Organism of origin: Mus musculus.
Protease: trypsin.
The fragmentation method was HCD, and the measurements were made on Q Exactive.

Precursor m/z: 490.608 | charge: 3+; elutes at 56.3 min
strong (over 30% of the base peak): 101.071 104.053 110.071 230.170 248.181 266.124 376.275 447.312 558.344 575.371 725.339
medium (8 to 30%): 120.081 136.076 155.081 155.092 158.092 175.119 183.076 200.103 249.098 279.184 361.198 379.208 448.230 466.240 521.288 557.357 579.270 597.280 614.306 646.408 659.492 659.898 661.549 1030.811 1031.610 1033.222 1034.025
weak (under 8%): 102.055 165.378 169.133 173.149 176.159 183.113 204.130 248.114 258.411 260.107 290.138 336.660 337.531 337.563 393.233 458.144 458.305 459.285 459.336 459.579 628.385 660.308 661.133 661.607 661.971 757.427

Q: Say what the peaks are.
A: imm. Q = 101.07, imm. M = 104.05, imm. H = 110.07, int. AQ = 200.10, intact tag = 230.17, b2-18 = 248.11, b2-17 = 249.10, int. MQ = 260.11, b2 = 266.12, b5-18^2 = 290.14, b3-18 = 361.20, y1 = 376.28, b3 = 379.21, y2 = 447.31, b8^2 = 448.23, b4 = 466.24, y3-18 = 557.36, y3-17 = 558.34, y3 = 575.37, b5-18 = 579.27, b5 = 597.28, y4 = 646.41, b6 = 725.34

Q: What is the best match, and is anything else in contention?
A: HQISMQVAQAK(tmt) - secure, 99%

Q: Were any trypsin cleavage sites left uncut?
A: No, none.

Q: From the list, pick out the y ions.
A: y1, y2, y3 and y4.

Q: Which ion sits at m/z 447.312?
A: It is y2 at m/z 447.312: the last 2 residues (AK), charge 1+.

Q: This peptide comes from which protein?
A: 1-acyl-sn-glycerol-3-phosphate acyltransferase delta (Agpat4, Q8K4X7), residues 185 to 195.